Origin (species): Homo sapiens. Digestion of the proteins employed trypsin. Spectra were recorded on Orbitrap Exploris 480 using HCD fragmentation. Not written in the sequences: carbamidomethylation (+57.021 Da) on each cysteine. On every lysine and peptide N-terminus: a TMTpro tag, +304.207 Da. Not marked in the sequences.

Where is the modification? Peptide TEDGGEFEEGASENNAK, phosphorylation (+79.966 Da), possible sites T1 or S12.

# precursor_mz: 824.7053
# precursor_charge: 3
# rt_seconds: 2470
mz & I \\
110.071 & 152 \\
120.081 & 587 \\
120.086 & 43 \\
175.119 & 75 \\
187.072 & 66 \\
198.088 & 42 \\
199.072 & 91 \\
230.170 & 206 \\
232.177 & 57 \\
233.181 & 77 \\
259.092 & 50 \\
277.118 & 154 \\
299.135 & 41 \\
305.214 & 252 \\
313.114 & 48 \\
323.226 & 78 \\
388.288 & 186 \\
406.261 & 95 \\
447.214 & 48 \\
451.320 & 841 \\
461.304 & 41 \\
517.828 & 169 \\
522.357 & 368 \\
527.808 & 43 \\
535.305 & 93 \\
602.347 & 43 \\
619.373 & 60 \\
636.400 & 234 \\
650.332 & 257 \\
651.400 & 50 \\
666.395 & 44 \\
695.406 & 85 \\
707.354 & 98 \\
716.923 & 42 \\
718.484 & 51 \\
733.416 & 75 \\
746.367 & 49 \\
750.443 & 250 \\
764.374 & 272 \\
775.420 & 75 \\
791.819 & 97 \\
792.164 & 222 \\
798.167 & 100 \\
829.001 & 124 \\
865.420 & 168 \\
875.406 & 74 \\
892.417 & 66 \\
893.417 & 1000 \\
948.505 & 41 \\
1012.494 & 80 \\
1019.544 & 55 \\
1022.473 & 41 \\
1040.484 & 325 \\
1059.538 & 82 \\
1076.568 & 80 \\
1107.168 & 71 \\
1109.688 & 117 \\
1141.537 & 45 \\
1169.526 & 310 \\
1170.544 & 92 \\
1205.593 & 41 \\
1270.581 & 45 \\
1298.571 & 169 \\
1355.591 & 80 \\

The modification is placed on S12, which gives TEDGGEFEEGAS(ph)ENNAK. Ion(s) b6+ at 893.417, b7+ at 1040.484 and b8+ at 1169.526: match for S12, no match for T1.

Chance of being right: 99%
Peak annotations: y1+ +K (451.320), y2+ +A (522.357), y3+ +N (636.400), y4+ +N (750.443), b1+ +T (406.261), b2+ +E (535.305), b3+ +D (650.332), b4+ +G (707.354), b5+ +G (764.374), b6+ +E (893.417), b7+ +F (1040.484), b8+ +E (1169.526), b9+ +E (1298.571), b10+ +G (1355.591), y3-NH3+ (619.373), y4-NH3+ (733.416), y6-H3PO4+ (948.505), y7-H3PO4+ (1019.544), y8-H3PO4+ (1076.568), b5-H2O+ (746.367), b6-H2O+ (875.406), b7-H2O+ (1022.473), a6+ (865.420), a7+ (1012.494), a8+ (1141.537), a9+ (1270.581), GE internal (187.072), EE internal (259.092), EF internal (277.118), immonium F (120.081), intact tag (305.214)